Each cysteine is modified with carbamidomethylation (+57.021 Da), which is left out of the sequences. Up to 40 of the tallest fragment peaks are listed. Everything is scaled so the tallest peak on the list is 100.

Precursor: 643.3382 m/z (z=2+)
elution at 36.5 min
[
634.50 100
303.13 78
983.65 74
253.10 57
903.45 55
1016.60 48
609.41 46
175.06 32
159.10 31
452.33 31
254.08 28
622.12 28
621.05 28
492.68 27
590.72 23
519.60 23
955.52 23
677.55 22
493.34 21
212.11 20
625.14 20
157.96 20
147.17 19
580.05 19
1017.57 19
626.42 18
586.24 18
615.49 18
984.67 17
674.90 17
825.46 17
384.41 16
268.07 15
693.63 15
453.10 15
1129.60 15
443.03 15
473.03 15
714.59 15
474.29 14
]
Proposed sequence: LRIPEMNEQR (confidence 99%)
Calculated monoisotopic mass: 1284.6609 Da
Bond coverage: 5 of 9
Protein: Ribosome-recycling factor (frr, A9W4H6)
Species: Methylorubrum extorquens
Stretches of unproven order: L1-R2, P4-E5, M6-E8
Interpreted peaks: y1 = 175.06, b2-NH3 = 253.10, y2 = 303.13, y7(2+) or a4 = 452.33, b5 = 609.41, precursor-H2O(2+) = 634.50, y5 = 677.55, y7 = 903.45, a8 = 955.52, b8 = 983.65, b8 13C = 984.67, y8 = 1016.60, y8 13C = 1017.57

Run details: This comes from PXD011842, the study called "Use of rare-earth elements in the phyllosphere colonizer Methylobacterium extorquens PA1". Sample organism: Methylorubrum extorquens PA1. Conditions of this sample: strain: PA1; material: bacterial cells; setting: in planta (Arabidopsis thaliana phyllosphere). The enzyme used for digestion was trypsin. For these measurements the instrument was Orbitrap Fusion and fragmentation was done by HCD. Expect fragment mass errors of up to 0.5 m/z.